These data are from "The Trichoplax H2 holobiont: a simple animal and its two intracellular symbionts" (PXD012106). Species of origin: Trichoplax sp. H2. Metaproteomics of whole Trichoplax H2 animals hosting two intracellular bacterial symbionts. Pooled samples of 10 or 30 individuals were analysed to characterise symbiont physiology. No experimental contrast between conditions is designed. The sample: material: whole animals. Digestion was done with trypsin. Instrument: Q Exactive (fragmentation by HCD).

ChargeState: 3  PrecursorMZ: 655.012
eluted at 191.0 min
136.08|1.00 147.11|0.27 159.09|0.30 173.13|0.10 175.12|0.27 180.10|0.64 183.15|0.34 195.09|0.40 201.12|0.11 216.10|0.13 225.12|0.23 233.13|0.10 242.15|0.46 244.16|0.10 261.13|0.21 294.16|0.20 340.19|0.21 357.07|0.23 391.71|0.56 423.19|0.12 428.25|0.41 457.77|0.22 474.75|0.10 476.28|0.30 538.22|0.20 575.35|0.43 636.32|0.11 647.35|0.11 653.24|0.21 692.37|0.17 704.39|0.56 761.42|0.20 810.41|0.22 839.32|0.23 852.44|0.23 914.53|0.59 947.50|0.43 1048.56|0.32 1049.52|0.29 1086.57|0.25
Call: LQEAGHQIGDPLEVSTLR
How sure: very strong
Intensity explained: 33% | Backbone bonds with an ion: 8 of 17 | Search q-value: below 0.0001 | Observed mass: 1962.014 Da
Matched peaks:
136.08|1.00 [n/a] 147.11|0.27 [n/a] 159.09|0.30 [n/a] 173.13|0.10 [n/a] 175.12|0.27 [y1] 180.10|0.64 [n/a] 183.15|0.34 [n/a] 195.09|0.40 [n/a] 201.12|0.11 [n/a] 216.10|0.13 [n/a] 225.12|0.23 [b2-NH3] 233.13|0.10 [n/a] 242.15|0.46 [b2] 244.16|0.10 [n/a] 261.13|0.21 [n/a] 294.16|0.20 [n/a] 340.19|0.21 [int. PLE] 357.07|0.23 [n/a] 391.71|0.56 [n/a] 423.19|0.12 [n/a] 428.25|0.41 [n/a] 457.77|0.22 [y8^2+] 474.75|0.10 [n/a] 476.28|0.30 [y4] 538.22|0.20 [n/a] 575.35|0.43 [y5] 636.32|0.11 [b6] 647.35|0.11 [n/a] 653.24|0.21 [n/a] 692.37|0.17 [n/a] 704.39|0.56 [y6] 761.42|0.20 [n/a] 810.41|0.22 [n/a] 839.32|0.23 [n/a] 852.44|0.23 [y16-H2O^2+] 914.53|0.59 [y8] 947.50|0.43 [n/a] 1048.56|0.32 [n/a] 1049.52|0.29 [n/a] 1086.57|0.25 [y10]